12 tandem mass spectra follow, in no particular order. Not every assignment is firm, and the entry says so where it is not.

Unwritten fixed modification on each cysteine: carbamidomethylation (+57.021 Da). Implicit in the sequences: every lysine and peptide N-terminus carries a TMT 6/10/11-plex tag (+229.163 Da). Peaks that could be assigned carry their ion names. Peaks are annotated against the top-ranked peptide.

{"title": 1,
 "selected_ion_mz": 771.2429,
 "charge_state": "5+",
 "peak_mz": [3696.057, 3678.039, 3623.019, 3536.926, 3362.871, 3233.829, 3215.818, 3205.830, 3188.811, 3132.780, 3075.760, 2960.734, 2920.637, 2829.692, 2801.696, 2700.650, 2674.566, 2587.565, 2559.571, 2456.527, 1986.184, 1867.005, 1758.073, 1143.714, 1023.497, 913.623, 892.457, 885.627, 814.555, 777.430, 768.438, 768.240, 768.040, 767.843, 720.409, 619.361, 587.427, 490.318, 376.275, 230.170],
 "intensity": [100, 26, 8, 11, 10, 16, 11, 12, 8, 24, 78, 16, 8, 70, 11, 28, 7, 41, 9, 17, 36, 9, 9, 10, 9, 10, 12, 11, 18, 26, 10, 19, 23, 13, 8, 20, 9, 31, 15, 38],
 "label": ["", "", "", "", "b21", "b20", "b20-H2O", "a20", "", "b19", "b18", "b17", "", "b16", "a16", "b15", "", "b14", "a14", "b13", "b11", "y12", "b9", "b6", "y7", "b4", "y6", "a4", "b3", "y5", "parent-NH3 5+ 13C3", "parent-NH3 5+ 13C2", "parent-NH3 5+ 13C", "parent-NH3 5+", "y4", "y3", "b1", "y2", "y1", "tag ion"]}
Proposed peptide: KLNVTEQEKIDKLMIEMDGTENK
Certainty: secure, 99%
Modified residues: only the fixed ones; Intensity explained: 80%; Bond coverage: 16 of 22; Order not shown by the fragments: L2-N3, T5-E6, Q7-K9, I10-D11, K12-L13

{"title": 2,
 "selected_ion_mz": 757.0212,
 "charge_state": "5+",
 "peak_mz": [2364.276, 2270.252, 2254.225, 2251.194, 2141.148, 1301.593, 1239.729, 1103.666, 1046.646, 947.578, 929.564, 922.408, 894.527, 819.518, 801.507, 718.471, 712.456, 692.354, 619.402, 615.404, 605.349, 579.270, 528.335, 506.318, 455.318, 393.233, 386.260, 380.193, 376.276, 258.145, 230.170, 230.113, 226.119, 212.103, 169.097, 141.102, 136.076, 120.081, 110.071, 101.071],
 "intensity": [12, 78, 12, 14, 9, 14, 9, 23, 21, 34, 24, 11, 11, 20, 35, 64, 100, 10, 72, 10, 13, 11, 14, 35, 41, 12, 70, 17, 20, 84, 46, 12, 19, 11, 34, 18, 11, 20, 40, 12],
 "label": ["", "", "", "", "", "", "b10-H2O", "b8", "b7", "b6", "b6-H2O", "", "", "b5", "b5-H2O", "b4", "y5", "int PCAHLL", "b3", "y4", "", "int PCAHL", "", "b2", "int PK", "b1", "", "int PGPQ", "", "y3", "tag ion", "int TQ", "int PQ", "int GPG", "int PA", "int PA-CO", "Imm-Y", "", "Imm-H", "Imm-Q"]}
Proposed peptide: YIIVTQVGPGPQILDDPCAHLLGPDGLPKPAA
Certainty: probable, 90%
Modified residues: only the fixed ones; Intensity explained: 73%; Bond coverage: 11 of 31; Order not shown by the fragments: P9-L27, P30-A32

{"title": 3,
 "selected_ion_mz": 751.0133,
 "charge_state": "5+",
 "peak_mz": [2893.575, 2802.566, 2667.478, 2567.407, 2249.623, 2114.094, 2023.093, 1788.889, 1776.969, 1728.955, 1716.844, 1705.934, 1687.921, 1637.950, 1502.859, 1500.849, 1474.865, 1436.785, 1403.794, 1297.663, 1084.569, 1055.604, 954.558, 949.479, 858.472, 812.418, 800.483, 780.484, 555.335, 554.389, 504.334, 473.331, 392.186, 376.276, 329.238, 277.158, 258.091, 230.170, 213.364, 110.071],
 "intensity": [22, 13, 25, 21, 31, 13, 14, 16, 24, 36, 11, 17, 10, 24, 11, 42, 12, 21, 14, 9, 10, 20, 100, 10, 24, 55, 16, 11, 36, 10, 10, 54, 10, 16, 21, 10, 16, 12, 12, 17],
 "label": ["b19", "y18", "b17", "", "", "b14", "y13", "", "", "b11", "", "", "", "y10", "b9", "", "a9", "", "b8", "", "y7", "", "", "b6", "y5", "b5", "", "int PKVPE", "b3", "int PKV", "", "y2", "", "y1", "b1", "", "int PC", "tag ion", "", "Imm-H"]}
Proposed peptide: VPEPCHPKVPEPCQPKVPEPCQPK
Certainty: secure, 99%
Modified residues: only the fixed ones; Intensity explained: 56%; Bond coverage: 12 of 23; Order not shown by the fragments: P2-E3, P4-C5, P7-K8, P10-E11, P12-Q14, P15-V17, P18-E19, P20-Q22

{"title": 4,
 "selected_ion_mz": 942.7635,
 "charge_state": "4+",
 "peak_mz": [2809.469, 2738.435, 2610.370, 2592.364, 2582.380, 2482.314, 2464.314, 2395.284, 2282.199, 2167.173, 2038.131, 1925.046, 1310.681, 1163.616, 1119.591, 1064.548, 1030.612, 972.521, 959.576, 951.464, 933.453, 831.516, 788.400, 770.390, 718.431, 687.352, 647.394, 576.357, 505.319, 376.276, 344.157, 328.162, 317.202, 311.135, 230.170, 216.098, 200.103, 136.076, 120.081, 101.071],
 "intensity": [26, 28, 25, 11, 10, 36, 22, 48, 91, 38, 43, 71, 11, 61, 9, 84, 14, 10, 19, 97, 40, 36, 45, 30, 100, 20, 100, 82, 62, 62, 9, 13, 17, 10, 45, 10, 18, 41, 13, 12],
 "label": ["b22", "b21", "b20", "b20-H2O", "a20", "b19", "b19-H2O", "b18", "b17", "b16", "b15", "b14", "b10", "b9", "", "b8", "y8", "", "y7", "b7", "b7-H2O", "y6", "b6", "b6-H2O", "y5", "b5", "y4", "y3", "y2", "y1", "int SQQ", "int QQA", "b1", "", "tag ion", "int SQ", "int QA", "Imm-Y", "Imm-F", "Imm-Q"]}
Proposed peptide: SPASDTYIVFGEAKIEDLSQQAQLAAAEK
Certainty: secure, 99%
Modified residues: only the fixed ones; Intensity explained: 98%; Bond coverage: 22 of 28; Order not shown by the fragments: P2-D5, G11-K14

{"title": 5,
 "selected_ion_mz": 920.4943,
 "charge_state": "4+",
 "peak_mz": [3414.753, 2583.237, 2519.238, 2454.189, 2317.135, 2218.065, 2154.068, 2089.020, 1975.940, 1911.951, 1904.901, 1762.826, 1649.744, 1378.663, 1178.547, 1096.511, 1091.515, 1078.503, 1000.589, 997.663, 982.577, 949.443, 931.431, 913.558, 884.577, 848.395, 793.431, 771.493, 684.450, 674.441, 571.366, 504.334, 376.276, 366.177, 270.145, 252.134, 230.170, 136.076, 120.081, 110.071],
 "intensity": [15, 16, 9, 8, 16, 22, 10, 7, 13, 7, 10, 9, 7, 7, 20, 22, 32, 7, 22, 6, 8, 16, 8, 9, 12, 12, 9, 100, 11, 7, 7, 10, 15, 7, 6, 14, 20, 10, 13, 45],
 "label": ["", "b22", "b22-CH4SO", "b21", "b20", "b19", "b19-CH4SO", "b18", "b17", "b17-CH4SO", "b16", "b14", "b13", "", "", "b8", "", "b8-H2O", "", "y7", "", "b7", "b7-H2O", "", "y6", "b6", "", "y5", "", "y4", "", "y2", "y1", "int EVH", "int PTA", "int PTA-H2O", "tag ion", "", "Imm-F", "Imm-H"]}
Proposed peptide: SQSSNDTFPTAM[Oxidation]HIAAAIEVHEVLLPGLQK
Certainty: secure, 98%
Modified residues: oxidation on M12; Intensity explained: 76%; Bond coverage: 18 of 29; Order not shown by the fragments: S1-D6, P9-H13, G27-L28

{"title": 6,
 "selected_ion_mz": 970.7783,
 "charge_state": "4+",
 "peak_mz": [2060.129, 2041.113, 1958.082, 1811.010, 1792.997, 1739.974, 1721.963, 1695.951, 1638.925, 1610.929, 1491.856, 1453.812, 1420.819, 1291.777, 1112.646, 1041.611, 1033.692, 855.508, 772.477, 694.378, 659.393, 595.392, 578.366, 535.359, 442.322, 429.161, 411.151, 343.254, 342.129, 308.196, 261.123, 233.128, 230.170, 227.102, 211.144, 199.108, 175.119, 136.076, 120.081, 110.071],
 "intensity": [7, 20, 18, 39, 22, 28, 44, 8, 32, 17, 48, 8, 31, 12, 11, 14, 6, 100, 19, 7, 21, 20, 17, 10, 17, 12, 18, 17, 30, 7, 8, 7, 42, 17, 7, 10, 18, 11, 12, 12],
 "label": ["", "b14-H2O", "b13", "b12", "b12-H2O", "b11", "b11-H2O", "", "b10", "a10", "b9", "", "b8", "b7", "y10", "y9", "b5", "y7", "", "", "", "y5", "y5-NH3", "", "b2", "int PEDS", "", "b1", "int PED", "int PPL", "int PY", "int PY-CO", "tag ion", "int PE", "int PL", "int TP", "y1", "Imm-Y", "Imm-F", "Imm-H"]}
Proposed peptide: LVPKHEEEAFTAFTPAPEDSLASVPYPPLLR
Certainty: secure, 99%
Modified residues: only the fixed ones; Intensity explained: 88%; Bond coverage: 15 of 30; Order not shown by the fragments: P3-H5, T14-L21, S23-V24, P25-Y26, P27-L30

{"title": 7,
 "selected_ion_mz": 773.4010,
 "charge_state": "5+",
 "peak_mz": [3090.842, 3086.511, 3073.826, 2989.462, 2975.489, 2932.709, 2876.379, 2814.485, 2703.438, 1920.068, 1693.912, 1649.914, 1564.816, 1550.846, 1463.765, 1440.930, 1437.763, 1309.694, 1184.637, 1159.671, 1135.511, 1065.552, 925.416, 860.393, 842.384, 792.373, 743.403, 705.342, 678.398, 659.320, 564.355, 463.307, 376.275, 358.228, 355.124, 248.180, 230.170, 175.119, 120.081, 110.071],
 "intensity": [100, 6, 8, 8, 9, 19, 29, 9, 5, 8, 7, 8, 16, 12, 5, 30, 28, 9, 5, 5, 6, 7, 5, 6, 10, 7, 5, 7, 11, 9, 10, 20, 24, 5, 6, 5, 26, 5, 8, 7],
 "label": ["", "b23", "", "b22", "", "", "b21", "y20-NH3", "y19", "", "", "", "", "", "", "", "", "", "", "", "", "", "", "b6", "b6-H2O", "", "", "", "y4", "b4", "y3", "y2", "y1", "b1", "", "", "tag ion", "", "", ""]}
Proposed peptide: QGEDNSTAQDTEELEKEIREDLPVNTSK
Certainty: probable, 90%
Modified residues: only the fixed ones; Intensity explained: 35%; Bond coverage: 11 of 27; Order not shown by the fragments: G2-D4, N5-S6, T7-Q9, D10-D21

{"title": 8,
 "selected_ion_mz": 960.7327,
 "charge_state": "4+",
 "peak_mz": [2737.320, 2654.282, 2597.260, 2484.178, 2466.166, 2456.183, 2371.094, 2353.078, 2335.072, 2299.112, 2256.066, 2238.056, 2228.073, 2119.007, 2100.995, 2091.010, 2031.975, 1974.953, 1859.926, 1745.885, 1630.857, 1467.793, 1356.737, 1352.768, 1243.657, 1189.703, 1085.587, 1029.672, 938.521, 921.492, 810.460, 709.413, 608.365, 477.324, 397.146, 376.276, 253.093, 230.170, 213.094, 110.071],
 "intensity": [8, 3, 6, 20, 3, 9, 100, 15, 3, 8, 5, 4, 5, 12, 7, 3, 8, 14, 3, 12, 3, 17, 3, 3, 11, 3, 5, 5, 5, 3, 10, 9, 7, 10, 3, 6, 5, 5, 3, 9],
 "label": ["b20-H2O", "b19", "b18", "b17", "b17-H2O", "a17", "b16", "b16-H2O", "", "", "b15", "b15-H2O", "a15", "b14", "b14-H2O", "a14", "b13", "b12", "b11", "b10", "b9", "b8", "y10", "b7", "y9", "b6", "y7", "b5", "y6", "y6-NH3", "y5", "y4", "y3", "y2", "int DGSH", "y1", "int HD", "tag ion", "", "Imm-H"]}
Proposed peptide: TIKVECYDYDNDGSHDLIGTFQTTMTK
Certainty: secure, 99%
Modified residues: only the fixed ones; Intensity explained: 96%; Bond coverage: 22 of 26; Order not shown by the fragments: T1-E5

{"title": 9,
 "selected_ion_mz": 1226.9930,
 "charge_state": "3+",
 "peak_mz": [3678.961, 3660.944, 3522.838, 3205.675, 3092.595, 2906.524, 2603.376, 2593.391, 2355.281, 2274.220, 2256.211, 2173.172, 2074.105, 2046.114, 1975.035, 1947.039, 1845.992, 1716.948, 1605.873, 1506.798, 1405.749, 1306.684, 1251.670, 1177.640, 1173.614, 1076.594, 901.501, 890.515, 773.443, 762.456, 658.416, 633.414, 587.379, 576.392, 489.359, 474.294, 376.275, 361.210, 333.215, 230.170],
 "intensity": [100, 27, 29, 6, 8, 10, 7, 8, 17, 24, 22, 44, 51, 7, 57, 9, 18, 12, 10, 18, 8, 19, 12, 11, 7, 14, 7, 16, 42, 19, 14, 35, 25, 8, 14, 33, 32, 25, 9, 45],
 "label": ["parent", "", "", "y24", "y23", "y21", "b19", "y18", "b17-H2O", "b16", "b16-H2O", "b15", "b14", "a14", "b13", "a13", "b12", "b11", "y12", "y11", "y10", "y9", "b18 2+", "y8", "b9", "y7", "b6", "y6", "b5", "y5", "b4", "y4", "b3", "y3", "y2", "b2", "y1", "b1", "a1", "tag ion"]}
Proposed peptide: MLLADQGQSWKEEVVTVETWQEGSLK
Certainty: secure, 99%
Modified residues: only the fixed ones; Intensity explained: 94%; Bond coverage: 23 of 25; Order not shown by the fragments: G7-Q8, W10-K11

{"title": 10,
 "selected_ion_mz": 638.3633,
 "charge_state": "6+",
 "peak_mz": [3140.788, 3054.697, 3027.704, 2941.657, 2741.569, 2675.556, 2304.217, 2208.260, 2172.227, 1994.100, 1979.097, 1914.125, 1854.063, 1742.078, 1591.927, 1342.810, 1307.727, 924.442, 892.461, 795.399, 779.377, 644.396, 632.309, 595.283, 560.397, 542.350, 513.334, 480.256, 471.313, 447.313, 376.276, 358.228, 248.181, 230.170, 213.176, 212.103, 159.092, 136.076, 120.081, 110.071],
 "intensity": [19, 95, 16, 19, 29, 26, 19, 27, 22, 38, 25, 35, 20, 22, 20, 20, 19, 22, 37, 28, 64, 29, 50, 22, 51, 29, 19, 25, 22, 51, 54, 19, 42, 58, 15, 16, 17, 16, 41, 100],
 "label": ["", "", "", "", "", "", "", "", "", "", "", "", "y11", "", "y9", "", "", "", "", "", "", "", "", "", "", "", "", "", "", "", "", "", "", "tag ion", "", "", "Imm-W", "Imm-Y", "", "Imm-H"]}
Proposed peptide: LVEGILHAPDAGWGNLVYVVNYPKDNKR
Certainty: uncertain, 60%

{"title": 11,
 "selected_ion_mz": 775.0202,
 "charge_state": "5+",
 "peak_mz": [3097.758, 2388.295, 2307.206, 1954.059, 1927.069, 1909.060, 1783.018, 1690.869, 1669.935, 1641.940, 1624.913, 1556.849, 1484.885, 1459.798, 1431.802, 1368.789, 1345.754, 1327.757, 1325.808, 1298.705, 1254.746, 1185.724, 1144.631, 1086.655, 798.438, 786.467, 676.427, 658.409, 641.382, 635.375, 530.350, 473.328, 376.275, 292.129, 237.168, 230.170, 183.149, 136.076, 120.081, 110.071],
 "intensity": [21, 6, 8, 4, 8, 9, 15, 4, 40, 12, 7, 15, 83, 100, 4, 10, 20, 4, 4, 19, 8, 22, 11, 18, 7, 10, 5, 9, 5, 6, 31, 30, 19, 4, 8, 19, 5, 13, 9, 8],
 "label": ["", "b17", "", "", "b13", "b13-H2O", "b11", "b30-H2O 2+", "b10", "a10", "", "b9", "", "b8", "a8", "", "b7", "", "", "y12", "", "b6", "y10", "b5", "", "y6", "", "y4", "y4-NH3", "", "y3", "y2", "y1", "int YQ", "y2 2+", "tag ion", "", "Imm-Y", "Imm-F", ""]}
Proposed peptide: KELEQVCNPIISGLYQGAGGPGPGGFGAQGPK
Certainty: secure, 99%
Modified residues: only the fixed ones; Intensity explained: 72%; Bond coverage: 16 of 31; Order not shown by the fragments: K1-Q5, S12-G13, L14-G17, A18-G20, P21-G22, P23-F26, G27-A28

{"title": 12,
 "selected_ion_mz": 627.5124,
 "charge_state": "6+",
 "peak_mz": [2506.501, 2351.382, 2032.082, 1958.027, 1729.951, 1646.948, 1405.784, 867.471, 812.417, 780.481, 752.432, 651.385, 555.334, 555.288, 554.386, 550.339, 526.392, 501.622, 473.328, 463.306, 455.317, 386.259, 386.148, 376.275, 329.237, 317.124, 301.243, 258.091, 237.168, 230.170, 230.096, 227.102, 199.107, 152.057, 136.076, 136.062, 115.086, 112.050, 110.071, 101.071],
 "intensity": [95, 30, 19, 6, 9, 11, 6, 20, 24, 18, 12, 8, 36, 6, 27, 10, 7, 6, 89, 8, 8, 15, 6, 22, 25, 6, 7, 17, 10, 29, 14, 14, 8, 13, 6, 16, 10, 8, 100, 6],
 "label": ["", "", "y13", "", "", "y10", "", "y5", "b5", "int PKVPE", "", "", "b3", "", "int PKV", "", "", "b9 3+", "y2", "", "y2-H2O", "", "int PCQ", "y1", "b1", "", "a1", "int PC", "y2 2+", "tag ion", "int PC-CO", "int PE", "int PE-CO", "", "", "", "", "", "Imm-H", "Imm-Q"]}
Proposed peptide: VPEPCHPKVPEPCQPKVPEPCHPK
Certainty: probable, 90%
Modified residues: only the fixed ones; Intensity explained: 66%; Bond coverage: 9 of 23; Order not shown by the fragments: P2-E3, P4-C5, H6-V9, P10-E11, P12-Q14, P15-E19, P20-H22

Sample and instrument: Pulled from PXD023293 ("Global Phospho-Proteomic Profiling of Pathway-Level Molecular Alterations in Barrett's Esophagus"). The sample originates from Homo sapiens. Proteolysis was carried out with trypsin. Tandem mass spectra were obtained on Q Exactive HF-X. The peak lists were processed by MaxQuant, which moves fragments of known charge to their 1+ m/z.